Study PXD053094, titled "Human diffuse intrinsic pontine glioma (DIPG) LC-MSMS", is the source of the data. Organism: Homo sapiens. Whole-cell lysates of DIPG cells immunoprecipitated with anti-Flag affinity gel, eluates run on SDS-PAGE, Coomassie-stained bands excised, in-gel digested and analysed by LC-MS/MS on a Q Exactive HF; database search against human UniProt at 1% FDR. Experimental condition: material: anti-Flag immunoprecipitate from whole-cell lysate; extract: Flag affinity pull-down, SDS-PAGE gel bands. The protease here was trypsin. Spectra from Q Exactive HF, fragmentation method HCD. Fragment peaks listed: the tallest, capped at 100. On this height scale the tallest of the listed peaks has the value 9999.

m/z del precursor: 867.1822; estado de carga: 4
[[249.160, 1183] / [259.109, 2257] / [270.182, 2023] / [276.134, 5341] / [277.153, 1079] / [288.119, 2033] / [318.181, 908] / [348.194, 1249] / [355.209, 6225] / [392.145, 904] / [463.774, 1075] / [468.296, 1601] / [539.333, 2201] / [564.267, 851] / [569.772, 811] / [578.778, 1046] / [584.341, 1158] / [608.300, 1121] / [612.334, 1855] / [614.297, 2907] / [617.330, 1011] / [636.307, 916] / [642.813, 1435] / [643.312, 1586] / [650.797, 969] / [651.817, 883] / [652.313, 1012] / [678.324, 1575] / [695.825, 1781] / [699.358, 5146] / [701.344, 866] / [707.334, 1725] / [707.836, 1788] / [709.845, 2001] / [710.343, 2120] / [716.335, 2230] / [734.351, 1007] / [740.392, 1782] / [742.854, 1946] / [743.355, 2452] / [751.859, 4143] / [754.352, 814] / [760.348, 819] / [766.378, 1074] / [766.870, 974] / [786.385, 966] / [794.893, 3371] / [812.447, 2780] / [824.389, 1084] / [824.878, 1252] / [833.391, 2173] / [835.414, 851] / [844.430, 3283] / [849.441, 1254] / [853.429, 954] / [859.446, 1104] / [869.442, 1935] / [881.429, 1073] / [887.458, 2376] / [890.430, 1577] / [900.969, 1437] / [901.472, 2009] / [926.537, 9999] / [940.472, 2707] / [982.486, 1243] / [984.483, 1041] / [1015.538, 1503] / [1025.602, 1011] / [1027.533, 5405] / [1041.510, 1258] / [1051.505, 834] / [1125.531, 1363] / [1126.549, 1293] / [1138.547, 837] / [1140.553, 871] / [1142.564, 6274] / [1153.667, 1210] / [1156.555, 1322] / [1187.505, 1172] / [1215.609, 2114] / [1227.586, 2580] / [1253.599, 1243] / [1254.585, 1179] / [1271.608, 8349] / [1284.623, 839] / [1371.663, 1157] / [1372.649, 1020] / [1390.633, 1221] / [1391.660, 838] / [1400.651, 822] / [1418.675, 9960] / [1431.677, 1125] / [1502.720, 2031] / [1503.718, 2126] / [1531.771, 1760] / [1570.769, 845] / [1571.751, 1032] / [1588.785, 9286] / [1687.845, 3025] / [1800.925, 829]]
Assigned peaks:
- y3 +HAK, 355.209
- y4 +I, 468.296
- y5 +A, 539.333
- y6 +C[+57.0215], 699.358
- y7 +L, 812.447
- y9 +TN, 1027.533
- y10 +D, 1142.564
- y11 +E, 1271.608
- y11^2, 636.307
- y12 +F, 1418.675
- y12^2, 709.845
- y13 +L, 1531.771
- y13^2, 766.378
- y14 +G, 1588.785
- y14^2, 794.893
- y15 +V, 1687.845
- y15^2, 844.430
- y16 +L, 1800.925
- y16^2, 900.969
- y17^2 +Y, 982.486
- b2 +FQ, 276.134
- b9, 887.458
- b10 +Q, 1015.538
- b12 +EA, 1215.609
- b14 +SE, 1431.677
- b15 +A, 1502.720
- y10-NH3, 1125.531
- y11-H2O, 1253.599
- y11-NH3, 1254.585
- y12-H2O, 1400.651
- y14-H2O, 1570.769
- y14-NH3, 1571.751
- y14-NH3^2, 786.385
- y15-H2O^2, 835.414
- b2-NH3, 259.109
- b9-H2O, 869.442
- b11-H2O, 1126.549
- b13-H2O, 1284.623
- internal YL-CO, 249.160
- internal LVG, 270.182
- internal YL, 277.153
- internal EAS, 288.119
- internal GLF, 318.181
- internal AYL, 348.194
- internal FED, 392.145
- y12^2 M+1, 710.343
- y16^2 M+1, 901.472
- b15 M+1, 1503.718
Possible identities:
#1 FQS[+27.9949]AAIGALQEASEAYLVGLFEDTNLC[+57.0215]AIHAK (medium)